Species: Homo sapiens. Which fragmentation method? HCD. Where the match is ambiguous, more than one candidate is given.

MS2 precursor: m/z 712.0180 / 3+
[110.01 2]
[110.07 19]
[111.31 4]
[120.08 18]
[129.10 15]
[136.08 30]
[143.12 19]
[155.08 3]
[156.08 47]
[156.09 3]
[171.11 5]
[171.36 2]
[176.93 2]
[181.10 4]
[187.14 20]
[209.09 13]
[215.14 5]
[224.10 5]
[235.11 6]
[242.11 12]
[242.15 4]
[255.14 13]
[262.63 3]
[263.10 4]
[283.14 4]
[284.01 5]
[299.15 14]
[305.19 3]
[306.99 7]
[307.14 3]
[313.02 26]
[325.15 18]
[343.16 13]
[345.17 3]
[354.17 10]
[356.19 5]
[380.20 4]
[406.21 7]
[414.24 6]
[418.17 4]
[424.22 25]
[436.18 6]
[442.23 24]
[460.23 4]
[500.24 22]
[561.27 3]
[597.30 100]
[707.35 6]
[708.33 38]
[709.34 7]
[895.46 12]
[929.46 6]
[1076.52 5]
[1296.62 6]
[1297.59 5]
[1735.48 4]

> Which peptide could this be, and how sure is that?
1) LKDDQTLDFYGIQPGSTVH | near certain

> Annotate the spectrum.
m/z 156.08: y1
m/z 255.14: y2
m/z 356.19: y3
m/z 500.24: y5
m/z 597.30: y6
m/z 299.15: y6++
m/z 895.46: y9
m/z 929.46: b8
m/z 1076.52: b9
m/z 1296.62: b11
m/z 707.35: y7-H2O
m/z 708.33: y7-NH3
m/z 354.17: y7-H2O++
m/z 143.12: internal-GI-CO
m/z 155.08: internal-PG
m/z 171.11: internal-GI
m/z 187.14: internal-TL-CO
m/z 215.14: internal-TL
m/z 224.10: internal-PGS-H2O
m/z 235.11: internal-DF-CO
m/z 242.11: internal-PGS
m/z 242.15: internal-IQ
m/z 263.10: internal-DF
m/z 283.14: internal-QPG
m/z 343.16: internal-PGST
m/z 345.17: internal-GSTV
m/z 442.23: internal-PGSTV
m/z 110.07: immonium H
m/z 120.08: immonium F
m/z 136.08: immonium Y

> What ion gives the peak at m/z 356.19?
Peak at m/z 356.19, assigned y3: the last 3 residues (TVH), charge 1+.

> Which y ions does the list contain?
y1, y2, y3, y5, y6 and y9.

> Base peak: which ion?
m/z 597.30, ion y6, the last 6 residues (PGSTVH), charge 1+.

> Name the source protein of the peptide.
Ubiquitin-like protein 7 (UBL7, Q96S82), residues 70 to 88.